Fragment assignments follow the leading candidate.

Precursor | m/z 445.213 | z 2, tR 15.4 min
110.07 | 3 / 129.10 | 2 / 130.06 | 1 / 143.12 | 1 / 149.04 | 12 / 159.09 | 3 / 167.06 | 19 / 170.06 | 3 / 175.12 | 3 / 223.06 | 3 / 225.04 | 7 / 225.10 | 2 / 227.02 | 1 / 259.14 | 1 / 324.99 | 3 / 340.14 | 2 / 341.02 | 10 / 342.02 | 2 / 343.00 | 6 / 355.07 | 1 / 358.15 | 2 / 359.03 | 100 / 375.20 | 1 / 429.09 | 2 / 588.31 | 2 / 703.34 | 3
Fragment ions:
- 175.12: y1
- 375.20: y3
- 588.31: y5
- 703.34: y6
- 159.09: W immonium
Best hit: WDNVAER [high]
Bond coverage: 4 of 6
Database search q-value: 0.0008
Order not shown by the fragments: N3-V4, A5-E6

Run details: Cleavage enzyme: trypsin. The mass spectrometer used was Q Exactive, with HCD as the fragmentation method.